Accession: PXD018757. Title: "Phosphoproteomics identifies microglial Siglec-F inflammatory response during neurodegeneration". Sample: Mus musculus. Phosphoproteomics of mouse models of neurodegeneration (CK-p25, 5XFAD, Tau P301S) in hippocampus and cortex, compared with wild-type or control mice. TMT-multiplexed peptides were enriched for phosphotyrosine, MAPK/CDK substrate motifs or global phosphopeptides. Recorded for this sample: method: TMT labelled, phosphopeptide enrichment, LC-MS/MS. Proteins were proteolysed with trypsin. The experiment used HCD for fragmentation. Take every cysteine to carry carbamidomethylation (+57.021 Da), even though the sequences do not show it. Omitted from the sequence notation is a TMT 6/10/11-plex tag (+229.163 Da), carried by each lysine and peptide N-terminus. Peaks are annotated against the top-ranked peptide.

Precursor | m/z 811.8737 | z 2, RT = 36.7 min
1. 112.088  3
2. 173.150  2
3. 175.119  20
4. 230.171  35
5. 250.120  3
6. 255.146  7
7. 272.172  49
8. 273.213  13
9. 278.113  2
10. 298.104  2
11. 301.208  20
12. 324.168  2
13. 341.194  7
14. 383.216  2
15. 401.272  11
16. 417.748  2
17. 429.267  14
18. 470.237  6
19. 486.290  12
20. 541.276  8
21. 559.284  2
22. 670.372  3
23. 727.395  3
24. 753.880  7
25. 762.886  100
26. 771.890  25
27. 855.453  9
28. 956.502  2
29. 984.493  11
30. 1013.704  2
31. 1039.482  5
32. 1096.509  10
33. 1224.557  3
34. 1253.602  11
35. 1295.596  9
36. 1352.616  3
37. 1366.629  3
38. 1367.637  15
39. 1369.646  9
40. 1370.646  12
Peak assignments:
- Imm-R-NH3, 112.088
- y1, 175.119
- intact tag, 230.171
- y2-NH3, 255.146
- y2, 272.172
- a1, 273.213
- b1, 301.208
- y3-H3PO4, 341.194
- a2, 401.272
- b2, 429.267
- y4-H3PO4, 470.237
- b3, 486.290
- y5-H3PO4, 541.276
- b5, 670.372
- b6, 727.395
- prec-H3PO4^2, 762.886
- b7, 855.453
- a8, 956.502
- b8, 984.493
- y10-H3PO4, 1039.482
- y11-H3PO4, 1096.509
- y12-H3PO4, 1224.557
- b11-H3PO4, 1253.602
Assignment: AQGPSGQEAES[+79.9663]PR (very high, 99%)
Modified residues: phosphorylation on S11 | Mass error: +1.7 ppm | Intensity explained: 78% | Cleavages seen: 9 of 12 | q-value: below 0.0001 | Protein: Protein bassoon (Bsn, O88737) | Residues: 111-123